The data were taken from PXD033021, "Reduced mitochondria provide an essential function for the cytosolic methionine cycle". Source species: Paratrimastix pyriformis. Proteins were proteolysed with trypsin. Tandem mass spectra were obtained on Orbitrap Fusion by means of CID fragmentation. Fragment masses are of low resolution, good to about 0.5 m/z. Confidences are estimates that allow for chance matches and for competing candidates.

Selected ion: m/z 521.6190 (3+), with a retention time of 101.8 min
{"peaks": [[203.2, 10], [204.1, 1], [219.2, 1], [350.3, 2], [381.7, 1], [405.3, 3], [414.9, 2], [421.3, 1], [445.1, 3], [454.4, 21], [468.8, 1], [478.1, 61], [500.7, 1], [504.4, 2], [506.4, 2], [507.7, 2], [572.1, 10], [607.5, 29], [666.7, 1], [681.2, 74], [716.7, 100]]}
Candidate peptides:
  [+229.1629]-HHPLNWQAFAL	0.99
Modified residues: a TMT 6/10/11-plex tag on the N-terminus; Chemical formula: C72[13C]4H108N19[15N]O16; Precursor error: -0.3 ppm; Protein: Beta-alanine synthase (PAPYR_7641, A0ABQ8UCJ0); Protein positions: 240-250; Termini: one end was not made by the enzyme
Assignments:
- y2, 203.2
- y3, 350.3
- b8³⁺, 405.3
- b9³⁺, 454.4
- b10³⁺, 478.1
- b7²⁺, 572.1
- b8²⁺, 607.5
- b9²⁺, 681.2
- b10²⁺, 716.7